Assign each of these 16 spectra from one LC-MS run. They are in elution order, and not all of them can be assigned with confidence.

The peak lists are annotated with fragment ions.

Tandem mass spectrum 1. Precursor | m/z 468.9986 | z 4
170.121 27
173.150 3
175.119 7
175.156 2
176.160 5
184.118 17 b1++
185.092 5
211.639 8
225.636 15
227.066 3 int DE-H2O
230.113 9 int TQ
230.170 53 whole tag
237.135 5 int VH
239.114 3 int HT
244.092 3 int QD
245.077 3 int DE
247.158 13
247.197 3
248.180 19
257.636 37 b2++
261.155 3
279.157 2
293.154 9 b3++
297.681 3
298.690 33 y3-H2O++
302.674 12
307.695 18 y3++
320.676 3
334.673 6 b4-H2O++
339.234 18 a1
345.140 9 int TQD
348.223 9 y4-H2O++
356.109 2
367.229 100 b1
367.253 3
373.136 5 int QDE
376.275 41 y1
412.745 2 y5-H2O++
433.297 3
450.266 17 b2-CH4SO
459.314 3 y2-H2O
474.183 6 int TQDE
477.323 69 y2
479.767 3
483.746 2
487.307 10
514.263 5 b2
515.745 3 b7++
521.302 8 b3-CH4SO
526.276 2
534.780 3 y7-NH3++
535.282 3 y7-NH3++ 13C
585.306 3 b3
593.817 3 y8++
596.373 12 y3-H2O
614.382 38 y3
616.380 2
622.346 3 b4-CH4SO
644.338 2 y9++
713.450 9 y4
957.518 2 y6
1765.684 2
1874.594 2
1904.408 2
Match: [+229.1629]-HM[+15.9949]ATTQDEVHTK[+229.1629] via the M+1 peak (confidence 99%)
Modified residues: a TMT 6/10/11-plex tag on the N-terminus, oxidation on M2 and a TMT 6/10/11-plex tag on K12; Elemental formula: C73[13C]8H132N20[15N]2O26S

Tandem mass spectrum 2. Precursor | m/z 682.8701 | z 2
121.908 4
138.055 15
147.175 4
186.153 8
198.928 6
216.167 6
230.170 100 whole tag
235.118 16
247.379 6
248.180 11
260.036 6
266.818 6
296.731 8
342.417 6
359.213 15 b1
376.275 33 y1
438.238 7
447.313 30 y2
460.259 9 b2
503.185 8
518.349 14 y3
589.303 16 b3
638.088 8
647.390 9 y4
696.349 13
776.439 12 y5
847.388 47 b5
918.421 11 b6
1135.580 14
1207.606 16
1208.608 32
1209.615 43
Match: [+229.1629]-ETEEEAAK[+229.1629] (confidence 99%)
Modified residues: a TMT 6/10/11-plex tag on the N-terminus and a TMT 6/10/11-plex tag on K8; Elemental formula: C52[13C]8H99N11[15N]2O22; Specificity: one end was not made by the enzyme

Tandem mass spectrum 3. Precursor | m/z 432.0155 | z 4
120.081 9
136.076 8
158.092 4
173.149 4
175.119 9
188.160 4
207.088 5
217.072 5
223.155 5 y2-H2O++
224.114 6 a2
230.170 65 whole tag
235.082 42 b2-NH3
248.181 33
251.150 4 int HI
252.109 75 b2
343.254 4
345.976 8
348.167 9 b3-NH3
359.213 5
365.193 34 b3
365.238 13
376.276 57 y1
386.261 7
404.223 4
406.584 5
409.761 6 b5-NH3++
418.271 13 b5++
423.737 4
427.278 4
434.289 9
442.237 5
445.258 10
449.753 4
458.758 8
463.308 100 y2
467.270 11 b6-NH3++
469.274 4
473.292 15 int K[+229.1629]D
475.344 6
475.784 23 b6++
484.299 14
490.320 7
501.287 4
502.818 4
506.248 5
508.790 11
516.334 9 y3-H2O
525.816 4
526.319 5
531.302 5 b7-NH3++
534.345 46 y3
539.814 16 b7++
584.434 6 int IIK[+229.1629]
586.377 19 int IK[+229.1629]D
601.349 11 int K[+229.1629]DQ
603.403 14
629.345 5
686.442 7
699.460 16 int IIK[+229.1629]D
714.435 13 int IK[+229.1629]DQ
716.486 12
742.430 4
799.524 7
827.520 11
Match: NHIIK[+229.1629]DQLASK[+229.1629] (confidence 99%)
Modified residues: a TMT 6/10/11-plex tag on K5 and a TMT 6/10/11-plex tag on K11; Elemental formula: C71[13C]8H135N19[15N]2O21

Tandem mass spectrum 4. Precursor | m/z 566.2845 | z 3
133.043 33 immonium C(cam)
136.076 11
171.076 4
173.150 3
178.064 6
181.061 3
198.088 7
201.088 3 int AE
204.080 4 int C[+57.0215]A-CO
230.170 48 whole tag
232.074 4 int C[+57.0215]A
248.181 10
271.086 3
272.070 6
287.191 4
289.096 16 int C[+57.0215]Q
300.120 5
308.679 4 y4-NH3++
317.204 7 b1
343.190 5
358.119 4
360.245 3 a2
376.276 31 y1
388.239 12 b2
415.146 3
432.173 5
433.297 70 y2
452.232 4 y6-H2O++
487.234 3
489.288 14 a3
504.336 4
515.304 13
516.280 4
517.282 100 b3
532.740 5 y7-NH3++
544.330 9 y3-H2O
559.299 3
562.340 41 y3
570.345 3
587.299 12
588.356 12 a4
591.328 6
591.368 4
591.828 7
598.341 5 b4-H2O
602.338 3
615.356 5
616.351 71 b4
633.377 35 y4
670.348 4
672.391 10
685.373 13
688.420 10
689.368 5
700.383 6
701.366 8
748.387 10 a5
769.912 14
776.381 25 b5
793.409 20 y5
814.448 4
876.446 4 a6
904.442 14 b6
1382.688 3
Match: [+229.1629]-SAEVC[+57.0215]QC[+57.0215]AEGK[+229.1629] (confidence 99%)
Modified residues: a TMT 6/10/11-plex tag on the N-terminus, carbamidomethylation on C5, carbamidomethylation on C7 and a TMT 6/10/11-plex tag on K11; Elemental formula: C63[13C]8H119N17[15N]2O24S2; Specificity: one end was not made by the enzyme

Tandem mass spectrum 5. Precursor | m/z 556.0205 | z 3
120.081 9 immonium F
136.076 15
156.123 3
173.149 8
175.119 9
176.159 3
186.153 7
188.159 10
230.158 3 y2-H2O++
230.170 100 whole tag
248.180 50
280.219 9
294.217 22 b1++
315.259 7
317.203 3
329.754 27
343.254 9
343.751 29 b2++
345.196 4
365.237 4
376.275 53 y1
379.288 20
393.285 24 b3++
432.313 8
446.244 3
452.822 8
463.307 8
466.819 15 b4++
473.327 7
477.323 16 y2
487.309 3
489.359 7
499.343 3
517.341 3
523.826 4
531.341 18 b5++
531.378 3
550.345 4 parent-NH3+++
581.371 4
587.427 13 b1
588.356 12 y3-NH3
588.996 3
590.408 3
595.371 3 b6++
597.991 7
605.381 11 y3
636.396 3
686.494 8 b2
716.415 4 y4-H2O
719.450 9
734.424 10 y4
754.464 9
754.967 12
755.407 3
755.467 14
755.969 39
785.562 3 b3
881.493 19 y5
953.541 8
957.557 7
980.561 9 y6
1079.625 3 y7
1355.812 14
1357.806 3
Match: [+229.1629]-K[+229.1629]VVFEQTK[+229.1629] (confidence 99%)
Modified residues: a TMT 6/10/11-plex tag on the N-terminus, a TMT 6/10/11-plex tag on K1 and a TMT 6/10/11-plex tag on K8; Elemental formula: C69[13C]12H135N14[15N]3O19; Specificity: one end was not made by the enzyme

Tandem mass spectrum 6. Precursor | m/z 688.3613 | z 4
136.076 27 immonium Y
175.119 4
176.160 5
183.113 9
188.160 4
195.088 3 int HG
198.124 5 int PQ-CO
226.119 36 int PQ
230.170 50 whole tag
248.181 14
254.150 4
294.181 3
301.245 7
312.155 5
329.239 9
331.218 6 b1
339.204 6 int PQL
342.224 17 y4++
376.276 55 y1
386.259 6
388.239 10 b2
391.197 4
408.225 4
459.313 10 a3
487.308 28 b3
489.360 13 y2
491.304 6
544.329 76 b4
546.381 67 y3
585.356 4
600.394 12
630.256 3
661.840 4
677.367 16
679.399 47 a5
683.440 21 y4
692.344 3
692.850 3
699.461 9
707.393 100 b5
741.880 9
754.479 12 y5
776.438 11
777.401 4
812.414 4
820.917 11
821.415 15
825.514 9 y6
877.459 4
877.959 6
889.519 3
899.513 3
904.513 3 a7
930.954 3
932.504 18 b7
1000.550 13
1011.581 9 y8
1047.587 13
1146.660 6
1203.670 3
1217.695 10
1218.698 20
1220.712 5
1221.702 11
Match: [+229.1629]-TGVGYPQLSAVM[+15.9949]EC[+57.0215]ADAAHGLK[+229.1629] via the M+1 peak (confidence 90%)
Modified residues: a TMT 6/10/11-plex tag on the N-terminus, oxidation on M12, carbamidomethylation on C14 and a TMT 6/10/11-plex tag on K22; Elemental formula: C113[13C]8H195N29[15N]2O37S2

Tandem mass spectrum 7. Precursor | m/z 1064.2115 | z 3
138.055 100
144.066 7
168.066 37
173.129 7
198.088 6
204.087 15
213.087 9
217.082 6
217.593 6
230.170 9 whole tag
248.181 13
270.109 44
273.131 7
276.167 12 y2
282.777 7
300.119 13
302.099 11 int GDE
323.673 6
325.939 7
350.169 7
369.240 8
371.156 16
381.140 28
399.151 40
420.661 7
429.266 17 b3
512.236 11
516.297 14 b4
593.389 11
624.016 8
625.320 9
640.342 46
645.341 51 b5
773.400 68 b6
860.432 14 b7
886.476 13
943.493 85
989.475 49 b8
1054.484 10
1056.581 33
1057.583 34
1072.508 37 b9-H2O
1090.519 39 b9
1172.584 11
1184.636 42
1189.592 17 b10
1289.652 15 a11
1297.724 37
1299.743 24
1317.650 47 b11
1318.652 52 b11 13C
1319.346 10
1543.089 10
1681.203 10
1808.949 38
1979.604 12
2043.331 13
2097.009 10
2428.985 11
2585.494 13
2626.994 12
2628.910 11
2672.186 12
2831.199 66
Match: [+229.1629]-GAASEQSETVQP[+15.9949]GDEILQLGGTAMQGLTR via the M+1 peak (confidence 50%); or [+229.1629]-GAASEQSETVQPGDEILQLGGTAM[+15.9949]QGLTR via the M+1 peak (confidence 35%)
The doubt is over which residue is modified.

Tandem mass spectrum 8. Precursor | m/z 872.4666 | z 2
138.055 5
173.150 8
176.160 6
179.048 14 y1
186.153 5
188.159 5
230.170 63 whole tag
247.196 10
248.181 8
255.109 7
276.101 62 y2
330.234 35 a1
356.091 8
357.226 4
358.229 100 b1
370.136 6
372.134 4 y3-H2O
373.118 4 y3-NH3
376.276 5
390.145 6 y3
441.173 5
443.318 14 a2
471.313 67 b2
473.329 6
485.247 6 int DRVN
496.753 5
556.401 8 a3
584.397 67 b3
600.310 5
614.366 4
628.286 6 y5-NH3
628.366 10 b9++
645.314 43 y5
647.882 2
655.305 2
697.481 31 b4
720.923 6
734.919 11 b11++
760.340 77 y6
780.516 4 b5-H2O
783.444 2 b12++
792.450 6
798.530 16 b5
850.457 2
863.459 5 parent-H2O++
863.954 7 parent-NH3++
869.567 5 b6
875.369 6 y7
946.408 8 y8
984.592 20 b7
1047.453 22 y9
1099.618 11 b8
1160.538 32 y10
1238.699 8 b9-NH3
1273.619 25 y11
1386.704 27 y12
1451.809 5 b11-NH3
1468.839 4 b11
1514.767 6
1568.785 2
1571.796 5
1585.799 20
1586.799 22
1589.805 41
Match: [+229.1629]-QLLLTADDRVNPC[+57.0215] (confidence 99%)
Modified residues: a TMT 6/10/11-plex tag on the N-terminus and carbamidomethylation on C13; Elemental formula: C71[13C]4H127N20[15N]O24S; Specificity: one end was not made by the enzyme

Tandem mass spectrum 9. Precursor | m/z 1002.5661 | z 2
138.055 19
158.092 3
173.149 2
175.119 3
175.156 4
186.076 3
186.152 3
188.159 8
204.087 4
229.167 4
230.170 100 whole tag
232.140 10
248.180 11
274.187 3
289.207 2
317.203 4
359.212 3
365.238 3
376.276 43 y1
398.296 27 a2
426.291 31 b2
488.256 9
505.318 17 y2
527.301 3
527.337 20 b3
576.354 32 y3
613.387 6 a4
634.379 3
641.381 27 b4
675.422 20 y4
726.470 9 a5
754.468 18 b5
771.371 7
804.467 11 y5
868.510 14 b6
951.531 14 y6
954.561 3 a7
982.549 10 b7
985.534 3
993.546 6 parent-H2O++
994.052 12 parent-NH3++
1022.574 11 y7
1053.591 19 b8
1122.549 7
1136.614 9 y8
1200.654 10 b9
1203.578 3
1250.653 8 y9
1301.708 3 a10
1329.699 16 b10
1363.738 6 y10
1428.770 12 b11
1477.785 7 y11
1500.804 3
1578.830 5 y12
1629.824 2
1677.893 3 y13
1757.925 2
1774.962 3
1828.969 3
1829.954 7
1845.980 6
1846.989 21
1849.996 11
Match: [+229.1629]-PVTNLNNAFEVAEK[+229.1629] (confidence 99%)
Modified residues: a TMT 6/10/11-plex tag on the N-terminus and a TMT 6/10/11-plex tag on K14; Elemental formula: C84[13C]8H148N20[15N]2O27; Specificity: one end was not made by the enzyme

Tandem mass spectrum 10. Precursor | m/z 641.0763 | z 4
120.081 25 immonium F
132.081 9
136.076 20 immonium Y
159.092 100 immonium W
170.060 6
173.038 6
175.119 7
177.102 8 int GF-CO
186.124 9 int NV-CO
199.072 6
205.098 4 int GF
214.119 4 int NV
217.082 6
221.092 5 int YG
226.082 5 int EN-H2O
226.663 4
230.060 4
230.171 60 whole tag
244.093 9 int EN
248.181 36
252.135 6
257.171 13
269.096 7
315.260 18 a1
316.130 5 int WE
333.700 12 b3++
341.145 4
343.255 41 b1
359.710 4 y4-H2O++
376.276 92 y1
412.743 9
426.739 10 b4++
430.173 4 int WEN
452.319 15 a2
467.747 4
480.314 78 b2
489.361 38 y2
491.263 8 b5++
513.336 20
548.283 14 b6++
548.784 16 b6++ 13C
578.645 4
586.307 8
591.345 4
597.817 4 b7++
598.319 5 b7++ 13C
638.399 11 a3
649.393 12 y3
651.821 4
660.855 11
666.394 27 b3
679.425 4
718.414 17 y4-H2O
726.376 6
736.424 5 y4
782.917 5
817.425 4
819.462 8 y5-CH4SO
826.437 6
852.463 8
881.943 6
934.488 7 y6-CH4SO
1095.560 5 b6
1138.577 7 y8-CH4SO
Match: [+229.1629]-IHWWENVYGFDM[+15.9949]SC[+57.0215]IK[+229.1629] via the M+2 peak (confidence 90%)
Modified residues: a TMT 6/10/11-plex tag on the N-terminus, oxidation on M12, carbamidomethylation on C14 and a TMT 6/10/11-plex tag on K16; Elemental formula: C113[13C]8H173N25[15N]2O30S2

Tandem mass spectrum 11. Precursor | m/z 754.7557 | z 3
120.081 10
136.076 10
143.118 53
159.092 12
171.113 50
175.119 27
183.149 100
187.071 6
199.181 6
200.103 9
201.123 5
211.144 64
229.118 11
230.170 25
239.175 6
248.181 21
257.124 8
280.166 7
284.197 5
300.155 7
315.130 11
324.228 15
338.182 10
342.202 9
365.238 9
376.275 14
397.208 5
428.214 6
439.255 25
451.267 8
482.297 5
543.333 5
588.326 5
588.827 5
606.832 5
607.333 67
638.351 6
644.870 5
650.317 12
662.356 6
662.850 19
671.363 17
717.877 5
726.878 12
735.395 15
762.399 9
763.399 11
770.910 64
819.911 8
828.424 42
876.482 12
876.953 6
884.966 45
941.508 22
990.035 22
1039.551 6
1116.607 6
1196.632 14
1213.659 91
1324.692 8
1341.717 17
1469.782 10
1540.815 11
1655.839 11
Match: no peptide assigned

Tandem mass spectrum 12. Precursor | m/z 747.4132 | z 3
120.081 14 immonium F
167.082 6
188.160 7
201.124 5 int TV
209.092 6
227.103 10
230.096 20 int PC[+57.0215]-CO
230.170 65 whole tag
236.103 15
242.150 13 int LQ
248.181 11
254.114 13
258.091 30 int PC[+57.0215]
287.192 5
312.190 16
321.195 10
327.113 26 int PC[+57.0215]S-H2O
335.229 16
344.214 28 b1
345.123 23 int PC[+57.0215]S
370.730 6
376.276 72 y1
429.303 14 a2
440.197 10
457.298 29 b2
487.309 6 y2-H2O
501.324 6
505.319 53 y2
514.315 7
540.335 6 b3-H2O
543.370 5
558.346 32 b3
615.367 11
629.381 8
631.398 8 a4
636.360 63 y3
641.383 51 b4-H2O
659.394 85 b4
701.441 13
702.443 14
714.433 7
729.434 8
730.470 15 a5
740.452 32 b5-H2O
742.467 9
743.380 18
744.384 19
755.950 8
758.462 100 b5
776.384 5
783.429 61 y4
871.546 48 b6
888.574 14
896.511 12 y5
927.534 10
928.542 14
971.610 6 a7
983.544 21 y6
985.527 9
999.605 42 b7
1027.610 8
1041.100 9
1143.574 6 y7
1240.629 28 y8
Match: [+229.1629]-NITTVLQPC[+57.0215]SLFMEK[+229.1629] via the M+1 peak (confidence 99%)
Modified residues: a TMT 6/10/11-plex tag on the N-terminus, carbamidomethylation on C9 and a TMT 6/10/11-plex tag on K15; Elemental formula: C94[13C]8H169N21[15N]2O28S2

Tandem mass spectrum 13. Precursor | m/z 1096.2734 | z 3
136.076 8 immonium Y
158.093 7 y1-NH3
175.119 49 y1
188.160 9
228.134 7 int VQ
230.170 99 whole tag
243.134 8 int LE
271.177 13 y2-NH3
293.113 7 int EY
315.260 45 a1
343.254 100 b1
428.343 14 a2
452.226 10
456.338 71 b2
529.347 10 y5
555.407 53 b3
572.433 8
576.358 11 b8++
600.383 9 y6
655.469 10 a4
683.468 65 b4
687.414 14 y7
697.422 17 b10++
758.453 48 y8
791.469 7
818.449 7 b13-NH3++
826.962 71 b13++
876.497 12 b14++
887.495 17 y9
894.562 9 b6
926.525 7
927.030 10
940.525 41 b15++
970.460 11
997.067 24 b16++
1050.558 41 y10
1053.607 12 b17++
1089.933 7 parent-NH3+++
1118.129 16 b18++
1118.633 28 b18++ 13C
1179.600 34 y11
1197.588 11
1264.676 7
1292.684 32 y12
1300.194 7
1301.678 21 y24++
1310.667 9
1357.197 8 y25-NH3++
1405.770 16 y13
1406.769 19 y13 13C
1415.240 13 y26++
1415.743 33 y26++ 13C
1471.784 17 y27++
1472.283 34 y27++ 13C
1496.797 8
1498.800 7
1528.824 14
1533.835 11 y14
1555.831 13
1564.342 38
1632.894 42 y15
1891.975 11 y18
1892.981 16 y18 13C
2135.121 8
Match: [+229.1629]-LIVQPNTRLEGSDVQLLEYEASAAGLIR via the M+2 peak (confidence 99%)
Modified residues: a TMT 6/10/11-plex tag on the N-terminus; Elemental formula: C142[13C]4H243N38[15N]O46

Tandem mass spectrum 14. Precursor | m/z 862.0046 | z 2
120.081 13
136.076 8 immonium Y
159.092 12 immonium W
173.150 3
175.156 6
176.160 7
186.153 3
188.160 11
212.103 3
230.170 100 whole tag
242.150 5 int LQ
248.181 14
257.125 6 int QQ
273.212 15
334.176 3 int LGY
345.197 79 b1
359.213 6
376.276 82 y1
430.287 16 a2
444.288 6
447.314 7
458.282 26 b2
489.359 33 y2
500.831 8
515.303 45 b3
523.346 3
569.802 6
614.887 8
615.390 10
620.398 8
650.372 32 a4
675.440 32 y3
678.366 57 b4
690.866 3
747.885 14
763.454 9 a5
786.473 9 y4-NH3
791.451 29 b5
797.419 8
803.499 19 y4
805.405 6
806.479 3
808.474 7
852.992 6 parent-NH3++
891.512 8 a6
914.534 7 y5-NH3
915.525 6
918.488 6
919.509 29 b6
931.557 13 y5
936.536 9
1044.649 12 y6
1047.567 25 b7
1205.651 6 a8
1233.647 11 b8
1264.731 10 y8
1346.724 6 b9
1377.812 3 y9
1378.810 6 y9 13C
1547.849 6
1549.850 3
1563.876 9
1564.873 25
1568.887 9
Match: [+229.1629]-DLGYLQQWLK[+229.1629] via the M+1 peak (confidence 99%)
Modified residues: a TMT 6/10/11-plex tag on the N-terminus and a TMT 6/10/11-plex tag on K10; Elemental formula: C76[13C]8H130N16[15N]2O20

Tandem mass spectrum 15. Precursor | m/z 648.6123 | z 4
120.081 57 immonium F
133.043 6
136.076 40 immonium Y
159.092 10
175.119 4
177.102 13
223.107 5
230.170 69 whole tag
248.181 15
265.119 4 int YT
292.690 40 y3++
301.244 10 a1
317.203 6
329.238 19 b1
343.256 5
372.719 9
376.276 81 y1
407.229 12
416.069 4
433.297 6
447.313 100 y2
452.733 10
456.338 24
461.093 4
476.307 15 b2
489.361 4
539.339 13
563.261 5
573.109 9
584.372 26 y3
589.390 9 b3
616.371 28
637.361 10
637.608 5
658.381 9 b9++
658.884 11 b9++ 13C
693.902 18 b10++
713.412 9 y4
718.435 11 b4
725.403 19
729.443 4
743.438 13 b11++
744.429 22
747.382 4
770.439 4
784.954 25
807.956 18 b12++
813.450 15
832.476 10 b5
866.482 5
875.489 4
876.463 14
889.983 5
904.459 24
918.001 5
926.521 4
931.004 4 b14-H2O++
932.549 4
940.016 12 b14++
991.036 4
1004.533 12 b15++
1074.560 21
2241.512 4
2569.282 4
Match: [+229.1629]-VFLENVIRDAVT[+27.9949]YTEHAK[+229.1629] (confidence 70%); or [+229.1629]-VFLENVIRDAVTYT[+27.9949]EHAK[+229.1629] (confidence 20%)
The doubt is over which residue is modified.

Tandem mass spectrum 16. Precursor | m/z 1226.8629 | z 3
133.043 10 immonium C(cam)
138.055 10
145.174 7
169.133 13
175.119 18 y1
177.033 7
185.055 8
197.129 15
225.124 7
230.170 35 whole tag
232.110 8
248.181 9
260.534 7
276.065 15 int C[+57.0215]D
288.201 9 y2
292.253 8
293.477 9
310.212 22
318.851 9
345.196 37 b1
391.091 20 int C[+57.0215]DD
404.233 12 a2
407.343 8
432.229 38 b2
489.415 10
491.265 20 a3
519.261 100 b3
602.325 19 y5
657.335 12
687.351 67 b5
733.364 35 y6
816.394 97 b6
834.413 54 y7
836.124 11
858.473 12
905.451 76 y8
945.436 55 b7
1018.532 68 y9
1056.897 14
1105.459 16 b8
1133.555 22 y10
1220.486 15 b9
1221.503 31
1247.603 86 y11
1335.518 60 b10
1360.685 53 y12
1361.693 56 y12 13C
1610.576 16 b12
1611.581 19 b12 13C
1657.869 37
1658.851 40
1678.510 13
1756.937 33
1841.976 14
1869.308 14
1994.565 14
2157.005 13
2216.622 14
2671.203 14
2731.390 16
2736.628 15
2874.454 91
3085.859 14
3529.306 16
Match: [+229.1629]-DSSPAEEC[+57.0215]DDC[+57.0215]DSC[+57.0215]VM[+15.9949]TLLNDLATMGEQLR via the M+1 peak (confidence 99%)
Modified residues: a TMT 6/10/11-plex tag on the N-terminus, carbamidomethylation on C8, carbamidomethylation on C11, carbamidomethylation on C14 and oxidation on M16; Elemental formula: C142[13C]4H238N39[15N]O60S5

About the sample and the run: The biological material was derived from Homo sapiens. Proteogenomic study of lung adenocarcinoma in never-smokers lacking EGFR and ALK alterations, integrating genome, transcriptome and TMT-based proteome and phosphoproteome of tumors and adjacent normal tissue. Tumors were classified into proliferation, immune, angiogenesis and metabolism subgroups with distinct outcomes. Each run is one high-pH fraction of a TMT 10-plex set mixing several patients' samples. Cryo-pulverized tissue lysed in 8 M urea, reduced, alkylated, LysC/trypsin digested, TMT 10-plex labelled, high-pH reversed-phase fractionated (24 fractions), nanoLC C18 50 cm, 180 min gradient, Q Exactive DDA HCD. Proteolysis: trypsin. Acquisition: HCD on Q Exactive.